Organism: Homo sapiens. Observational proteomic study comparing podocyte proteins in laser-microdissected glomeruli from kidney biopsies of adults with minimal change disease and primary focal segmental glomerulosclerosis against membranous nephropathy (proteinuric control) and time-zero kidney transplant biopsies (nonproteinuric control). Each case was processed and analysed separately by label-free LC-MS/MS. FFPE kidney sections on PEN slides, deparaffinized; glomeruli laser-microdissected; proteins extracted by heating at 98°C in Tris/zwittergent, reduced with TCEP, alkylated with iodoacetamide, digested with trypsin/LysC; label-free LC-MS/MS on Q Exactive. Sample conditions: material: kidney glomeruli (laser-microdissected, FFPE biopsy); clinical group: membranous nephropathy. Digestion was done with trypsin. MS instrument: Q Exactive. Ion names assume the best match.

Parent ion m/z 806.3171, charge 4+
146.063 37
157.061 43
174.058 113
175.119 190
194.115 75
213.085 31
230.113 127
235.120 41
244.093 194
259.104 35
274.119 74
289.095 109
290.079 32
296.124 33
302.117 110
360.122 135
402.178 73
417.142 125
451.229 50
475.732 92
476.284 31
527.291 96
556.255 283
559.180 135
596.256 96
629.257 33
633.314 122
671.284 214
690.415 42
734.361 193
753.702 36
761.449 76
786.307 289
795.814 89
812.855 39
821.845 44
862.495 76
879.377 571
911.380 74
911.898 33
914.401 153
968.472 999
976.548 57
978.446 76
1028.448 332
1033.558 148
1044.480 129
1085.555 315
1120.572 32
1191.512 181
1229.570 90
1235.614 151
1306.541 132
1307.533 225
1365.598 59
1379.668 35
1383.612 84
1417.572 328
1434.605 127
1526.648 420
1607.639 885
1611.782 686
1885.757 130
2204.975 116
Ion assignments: 175.119 y1; 259.104 internal SGN; 289.095 b2; 360.122 internal DPM[+15.9949]; 402.178 b3; 475.732 y8-H2O²⁺; 559.180 internal PDAC[+57.0215]D; 629.257 y16³⁺; 633.314 y5; 734.361 y6; 968.472 y8; 1526.648 y13; 1885.757 y16
Rank 1: C[+57.0215]QLC[+57.0215]EC[+57.0215]SGNIDPM[+15.9949]DPDAC[+57.0215]DPHTGQC[+57.0215]LR (high)
Modifications: carbamidomethylation on C1, carbamidomethylation on C4, carbamidomethylation on C6, oxidation on M13, carbamidomethylation on C18 and carbamidomethylation on C25
Calculated mass: 3221.2399 Da
Explained intensity: 26%
Bond coverage: 8 of 26
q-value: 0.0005
Organism: Homo sapiens
Order not fixed by the main ion series: C1-Q2, C4-D11, P12-D14, P15-D19, P20-H21, G23-L26